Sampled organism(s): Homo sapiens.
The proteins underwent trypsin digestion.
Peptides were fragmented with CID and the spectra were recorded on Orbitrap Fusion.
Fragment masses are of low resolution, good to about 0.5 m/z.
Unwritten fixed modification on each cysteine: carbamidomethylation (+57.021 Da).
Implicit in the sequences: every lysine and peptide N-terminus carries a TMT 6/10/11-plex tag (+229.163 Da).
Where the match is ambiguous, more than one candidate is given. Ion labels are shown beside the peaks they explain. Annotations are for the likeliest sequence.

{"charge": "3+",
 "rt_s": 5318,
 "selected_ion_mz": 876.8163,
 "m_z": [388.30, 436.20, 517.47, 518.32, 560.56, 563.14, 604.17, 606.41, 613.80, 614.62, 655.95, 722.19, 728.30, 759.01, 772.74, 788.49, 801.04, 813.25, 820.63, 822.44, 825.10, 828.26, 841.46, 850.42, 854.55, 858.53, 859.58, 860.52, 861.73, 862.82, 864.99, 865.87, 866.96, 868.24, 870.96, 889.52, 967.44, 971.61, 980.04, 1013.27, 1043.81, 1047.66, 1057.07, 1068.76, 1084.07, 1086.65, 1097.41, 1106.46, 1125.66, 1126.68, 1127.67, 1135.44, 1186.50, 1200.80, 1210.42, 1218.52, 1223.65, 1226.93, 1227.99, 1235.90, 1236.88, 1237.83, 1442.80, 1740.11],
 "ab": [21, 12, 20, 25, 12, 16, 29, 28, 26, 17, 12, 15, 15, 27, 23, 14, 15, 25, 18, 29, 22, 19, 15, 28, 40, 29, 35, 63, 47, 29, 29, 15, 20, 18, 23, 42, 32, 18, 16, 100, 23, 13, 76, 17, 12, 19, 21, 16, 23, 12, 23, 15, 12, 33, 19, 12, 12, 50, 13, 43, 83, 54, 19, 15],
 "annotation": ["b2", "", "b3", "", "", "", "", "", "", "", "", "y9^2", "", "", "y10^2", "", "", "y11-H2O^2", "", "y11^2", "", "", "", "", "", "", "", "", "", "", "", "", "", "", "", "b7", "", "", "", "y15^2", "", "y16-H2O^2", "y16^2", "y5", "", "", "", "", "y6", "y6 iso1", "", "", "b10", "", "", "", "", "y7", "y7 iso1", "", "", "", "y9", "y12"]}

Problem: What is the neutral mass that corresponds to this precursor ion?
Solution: 2627.427 Da, where the mass equals 3 times (m/z − 1.00728).

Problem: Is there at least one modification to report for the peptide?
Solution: No, there is none to report.

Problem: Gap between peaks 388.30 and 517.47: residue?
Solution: Observed 129.17, residue mass 129.04, matched to glutamate (E).

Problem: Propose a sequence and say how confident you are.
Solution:
#1 SAESPTSPVTSETGSTFKK - 0.99

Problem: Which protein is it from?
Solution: A-kinase anchor protein 12 (AKAP12, Q02952), residues 280 to 298.